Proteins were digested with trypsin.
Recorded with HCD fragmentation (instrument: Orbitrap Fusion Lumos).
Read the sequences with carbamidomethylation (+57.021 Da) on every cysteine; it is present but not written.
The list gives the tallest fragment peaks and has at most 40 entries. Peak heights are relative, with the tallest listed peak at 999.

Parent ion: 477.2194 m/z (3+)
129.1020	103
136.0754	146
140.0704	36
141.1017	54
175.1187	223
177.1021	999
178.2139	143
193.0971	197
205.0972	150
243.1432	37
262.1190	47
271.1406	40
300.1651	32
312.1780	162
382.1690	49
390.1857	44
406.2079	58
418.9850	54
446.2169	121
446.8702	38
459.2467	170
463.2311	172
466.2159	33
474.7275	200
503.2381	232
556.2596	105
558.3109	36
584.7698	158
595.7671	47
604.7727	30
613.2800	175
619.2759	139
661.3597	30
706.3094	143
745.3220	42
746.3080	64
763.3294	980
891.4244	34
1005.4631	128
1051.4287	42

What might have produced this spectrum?
GFGYK(gg)GSCFHR - 0.99

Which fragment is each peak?
177.1021 a2; 763.3294 y6; 503.2381 y7++; 175.1187 y1; 613.2800 y9++; 463.2311 int GYK(gg); 459.2467 y3; 312.1780 y2; 584.7698 y8++; 205.0972 b2; 136.0754 imm(Y); 706.3094 y5; 619.2759 y4; 1005.4631 y7; 746.3080 y6-NH3; 406.2079 int YK(gg); 382.1690 y6++; 262.1190 b3; 745.3220 y6-H2O; 300.1651 int K(gg)G; 604.7727 y9-NH3++

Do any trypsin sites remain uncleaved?
The peptide contains none.

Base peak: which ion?
m/z 177.1021 is a2: the first 2 residues (GF), charge 1+, minus CO.